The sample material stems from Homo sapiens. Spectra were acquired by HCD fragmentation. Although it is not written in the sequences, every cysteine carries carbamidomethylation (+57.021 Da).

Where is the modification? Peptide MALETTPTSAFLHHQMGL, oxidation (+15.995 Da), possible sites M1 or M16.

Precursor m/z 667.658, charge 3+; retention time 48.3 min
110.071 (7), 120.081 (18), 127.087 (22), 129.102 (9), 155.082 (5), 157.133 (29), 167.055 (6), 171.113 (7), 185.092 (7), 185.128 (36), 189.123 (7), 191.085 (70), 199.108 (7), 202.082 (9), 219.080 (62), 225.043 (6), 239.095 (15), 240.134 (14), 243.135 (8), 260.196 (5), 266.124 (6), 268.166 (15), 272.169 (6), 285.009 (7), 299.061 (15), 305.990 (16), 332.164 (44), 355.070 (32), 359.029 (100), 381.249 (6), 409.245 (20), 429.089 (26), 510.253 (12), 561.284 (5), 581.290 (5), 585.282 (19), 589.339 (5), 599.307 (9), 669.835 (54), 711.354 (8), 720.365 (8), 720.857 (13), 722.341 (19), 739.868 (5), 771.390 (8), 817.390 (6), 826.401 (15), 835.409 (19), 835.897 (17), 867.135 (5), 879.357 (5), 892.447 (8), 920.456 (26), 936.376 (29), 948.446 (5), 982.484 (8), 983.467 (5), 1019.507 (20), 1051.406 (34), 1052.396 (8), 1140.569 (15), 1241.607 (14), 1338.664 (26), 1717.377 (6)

b2+ at 219.080, b3+ at 332.164 and y12++ at 669.835 can be explained by M1 but not by M16. The modified residue is M1: M(+15.99)ALETTPTSAFLHHQMGL.

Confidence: very high, 99%
Ion assignments:
189.12 y2+
585.28 y5+
722.34 y6+
982.48 y8+
1140.57 y10+
1241.61 y11+
1338.66 y12+
669.84 y12++
720.37 y13++
219.08 b2+
332.16 b3+
948.45 b9+
171.11 y2-H2O+
711.35 y13-H2O++
826.40 y15-H2O++
155.08 b2-CH4SO+
268.17 b3-CH4SO+
599.31 b6-CH4SO+
191.09 a2+
110.07 imm H
120.08 imm F